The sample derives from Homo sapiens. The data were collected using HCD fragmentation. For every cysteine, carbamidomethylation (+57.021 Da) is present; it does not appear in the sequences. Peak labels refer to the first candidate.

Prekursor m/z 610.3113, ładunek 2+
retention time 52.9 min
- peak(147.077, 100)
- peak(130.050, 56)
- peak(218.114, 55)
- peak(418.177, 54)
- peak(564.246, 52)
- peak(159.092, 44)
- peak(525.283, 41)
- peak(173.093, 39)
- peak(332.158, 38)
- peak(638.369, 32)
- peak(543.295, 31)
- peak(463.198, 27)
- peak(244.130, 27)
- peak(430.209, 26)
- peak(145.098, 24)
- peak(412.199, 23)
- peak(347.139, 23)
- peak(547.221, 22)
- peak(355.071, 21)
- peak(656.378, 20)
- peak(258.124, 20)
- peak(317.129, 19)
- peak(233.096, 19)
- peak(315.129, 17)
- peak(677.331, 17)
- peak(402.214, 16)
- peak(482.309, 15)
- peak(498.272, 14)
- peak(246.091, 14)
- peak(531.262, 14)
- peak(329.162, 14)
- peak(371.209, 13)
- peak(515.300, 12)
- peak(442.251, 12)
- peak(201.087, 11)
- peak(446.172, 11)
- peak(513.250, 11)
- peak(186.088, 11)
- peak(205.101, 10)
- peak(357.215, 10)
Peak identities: y1 +Q 147.077; y2 +A 218.114; y3 +N 332.158; y4 +M 463.198; y5 +T 564.246; y6 +L 677.331; b2 +TA 173.093; b3 +A 244.130; b4 +W 430.209; b5 +L 543.295; b6 +L 656.378; y1-NH3 130.050; y2-NH3 201.087; y3-NH3 315.129; y4-NH3 446.172; y5-NH3 547.221; b4-H2O 412.199; b5-H2O 525.283; b6-H2O 638.369; a2 145.098; a4 402.214; a5 515.300; NA internal 186.088; TM-CO internal 205.101; TM internal 233.096; MN internal 246.091; AW internal 258.124; MNA internal 317.129; AAW internal 329.162; TMN internal 347.139; AWL internal 371.209; TMNA internal 418.177; imm(W) 159.092
Top hit: TAAWLLTMNAQ
Conf.: 0.99
Theoretical neutral mass: 1218.6067 Da
Bond coverage: 9 of 10
Taxon: Homo sapiens
Precursor neutral mass: 1218.608 Da